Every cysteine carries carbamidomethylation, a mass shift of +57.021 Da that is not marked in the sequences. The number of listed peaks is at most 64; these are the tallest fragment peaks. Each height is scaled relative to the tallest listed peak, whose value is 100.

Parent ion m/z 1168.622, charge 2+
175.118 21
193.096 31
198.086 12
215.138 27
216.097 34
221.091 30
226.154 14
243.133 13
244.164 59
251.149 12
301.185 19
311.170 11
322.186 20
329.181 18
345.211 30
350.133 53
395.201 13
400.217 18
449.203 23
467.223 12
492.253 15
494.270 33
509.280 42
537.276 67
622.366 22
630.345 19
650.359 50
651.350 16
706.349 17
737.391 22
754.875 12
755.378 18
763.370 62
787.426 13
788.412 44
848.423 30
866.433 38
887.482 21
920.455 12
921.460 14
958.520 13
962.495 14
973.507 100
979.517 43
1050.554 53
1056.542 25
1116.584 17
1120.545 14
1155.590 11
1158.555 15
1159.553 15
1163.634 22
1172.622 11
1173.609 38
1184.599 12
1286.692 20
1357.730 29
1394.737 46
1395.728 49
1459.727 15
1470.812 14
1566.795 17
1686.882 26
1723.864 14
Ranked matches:
#1 NTLAHLSEIALGGTAVGTGLN[Deamidated]TPK (very likely)
Theoretical neutral mass: 2335.2383 Da; Share of listed intensity explained: 57%; Bonds covered: 17 of 23; Protein: Fumarate hydratase class II (fumC, A5FAJ1); Position in protein: 218-241; Organism: Flavobacterium johnsoniae; Measured neutral mass: 2335.229 Da; Order taken from the database: N1-T2, G13-T14, G17-T18, G19-N21, P23-K24
Peak assignments: [(537.276, "b5"), (244.164, "y2"), (1050.554, "b10"), (650.359, "b6"), (788.412, "y8"), (979.517, "b9"), (509.280, "a5"), (866.433, "b8"), (1173.609, "y13"), (216.097, "b2"), (848.423, "b8-H2O"), (345.211, "y3"), (1357.730, "y15"), (215.138, "TL internal"), (1686.882, "y18"), (1163.634, "b11"), (622.366, "a6"), (737.391, "b7"), (887.482, "y9"), (322.186, "LAH internal"), (1286.692, "y14"), (630.345, "y6"), (301.185, "a3"), (329.181, "b3"), (400.217, "b4"), (1116.584, "y12"), (962.495, "b9-NH3"), (226.154, "y2-H2O"), (1470.812, "y16"), (243.133, "EI internal"), (958.520, "y10"), (251.149, "HL internal"), (198.086, "b2-H2O"), (467.223, "HLSE internal"), (311.170, "b3-H2O"), (1155.590, "y13-H2O")]

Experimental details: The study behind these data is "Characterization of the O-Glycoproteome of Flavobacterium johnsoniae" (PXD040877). Sample from Flavobacterium johnsoniae UW101. The sample: strain: UW101; material: soluble fraction; extract: SDS-PAGE gel bands, trypsin digest. Digestion enzyme: trypsin. Spectrometer: Orbitrap Fusion Lumos.